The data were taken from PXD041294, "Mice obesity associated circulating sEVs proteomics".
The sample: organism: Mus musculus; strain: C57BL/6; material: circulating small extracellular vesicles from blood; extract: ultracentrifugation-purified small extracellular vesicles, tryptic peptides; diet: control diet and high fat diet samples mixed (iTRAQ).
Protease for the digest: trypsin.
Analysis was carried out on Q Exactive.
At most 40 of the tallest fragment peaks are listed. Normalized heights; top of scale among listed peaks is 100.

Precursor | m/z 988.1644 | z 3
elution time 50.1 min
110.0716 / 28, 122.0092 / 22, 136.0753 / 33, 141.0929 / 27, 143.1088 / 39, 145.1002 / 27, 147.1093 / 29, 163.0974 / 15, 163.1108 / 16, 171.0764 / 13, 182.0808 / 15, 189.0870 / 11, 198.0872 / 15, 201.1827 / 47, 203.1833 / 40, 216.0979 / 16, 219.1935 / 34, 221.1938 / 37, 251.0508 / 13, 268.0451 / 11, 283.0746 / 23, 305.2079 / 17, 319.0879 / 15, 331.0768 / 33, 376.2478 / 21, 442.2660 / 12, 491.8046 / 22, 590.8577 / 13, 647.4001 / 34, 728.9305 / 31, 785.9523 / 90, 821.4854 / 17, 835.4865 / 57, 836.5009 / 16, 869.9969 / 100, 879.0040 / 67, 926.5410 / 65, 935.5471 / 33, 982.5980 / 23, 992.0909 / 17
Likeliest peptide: [+304.2054]-STGK[+304.2054]PTLYNVSLIMSDTGGTC[+45.9877]Y [90%]
Peak identities:
  182.0808 y1
  331.0768 y2
  491.8046 b4^2
  590.8577 b6^2
  647.4001 b7^2
  728.9305 b8^2
  785.9523 b9^2
  835.4865 b10^2
  879.0040 b11^2
  935.5471 b12^2
  992.0909 b13^2
  869.9969 b11-H2O^2
  926.5410 b12-H2O^2
  198.0872 internal TGG-H2O
  216.0979 internal TGG
  251.0508 internal TC[+45.9877]
  136.0753 imm. Y